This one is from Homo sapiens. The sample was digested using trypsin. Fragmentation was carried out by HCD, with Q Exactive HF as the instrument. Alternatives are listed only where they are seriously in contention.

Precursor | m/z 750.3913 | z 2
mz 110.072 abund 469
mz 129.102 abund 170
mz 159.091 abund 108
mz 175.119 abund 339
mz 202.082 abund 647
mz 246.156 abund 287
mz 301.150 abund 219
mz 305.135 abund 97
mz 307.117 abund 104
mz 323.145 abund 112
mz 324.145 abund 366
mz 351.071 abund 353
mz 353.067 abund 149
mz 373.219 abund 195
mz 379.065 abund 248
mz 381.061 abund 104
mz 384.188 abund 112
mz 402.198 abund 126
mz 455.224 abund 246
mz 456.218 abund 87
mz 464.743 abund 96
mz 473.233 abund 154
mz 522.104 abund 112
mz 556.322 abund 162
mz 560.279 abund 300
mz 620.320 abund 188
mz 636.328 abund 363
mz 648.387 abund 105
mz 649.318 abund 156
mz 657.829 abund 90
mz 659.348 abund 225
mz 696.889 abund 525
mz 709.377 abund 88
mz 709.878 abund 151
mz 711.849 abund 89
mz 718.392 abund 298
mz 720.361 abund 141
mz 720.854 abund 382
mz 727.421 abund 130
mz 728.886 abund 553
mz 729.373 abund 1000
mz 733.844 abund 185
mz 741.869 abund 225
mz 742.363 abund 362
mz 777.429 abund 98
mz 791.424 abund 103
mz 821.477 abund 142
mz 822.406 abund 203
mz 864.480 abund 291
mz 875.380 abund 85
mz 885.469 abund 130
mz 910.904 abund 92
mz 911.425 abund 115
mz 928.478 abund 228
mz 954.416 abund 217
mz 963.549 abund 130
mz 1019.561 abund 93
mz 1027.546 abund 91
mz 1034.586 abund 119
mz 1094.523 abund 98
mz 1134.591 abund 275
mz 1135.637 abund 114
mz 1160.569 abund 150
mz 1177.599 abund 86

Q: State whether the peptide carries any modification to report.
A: Reportable modification: yes; carbamylation on K8 and oxidation on M12.

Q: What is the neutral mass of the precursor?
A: From (m/z − 1.00728) × 2 we get 1498.768 Da.

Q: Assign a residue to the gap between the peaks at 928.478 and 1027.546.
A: Measured gap 99.068 versus residue mass 99.068: a match to valine (V).

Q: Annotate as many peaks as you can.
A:
175.119: y1 +R
620.320: y5
791.424: y6 +K(carb)
928.478: y7 +H
464.743: y7^2
1027.546: y8 +V
202.082: b2 +SN
301.150: b3 +V
402.198: b4 +T
473.233: b5 +A
556.322: y5-64
727.421: y6-64
864.480: y7-64
963.549: y8-64
1034.586: y9-64
1135.637: y10-64
384.188: b4-18
455.224: b5-18
718.392: parent-64^2
110.072: imm H

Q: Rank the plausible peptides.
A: SNVTAVHK(carb)ANIM(ox)R
Match confidence: probable

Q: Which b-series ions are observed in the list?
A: b2, b3, b4 and b5.

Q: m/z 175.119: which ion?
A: The signal at m/z 175.119 corresponds to y1, namely the last residue (R), charge 1+.

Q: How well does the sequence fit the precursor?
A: Against the calculated m/z of 750.3910, the error is +0.4 ppm.

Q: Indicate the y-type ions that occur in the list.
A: y1, y5, y6, y7 and y8.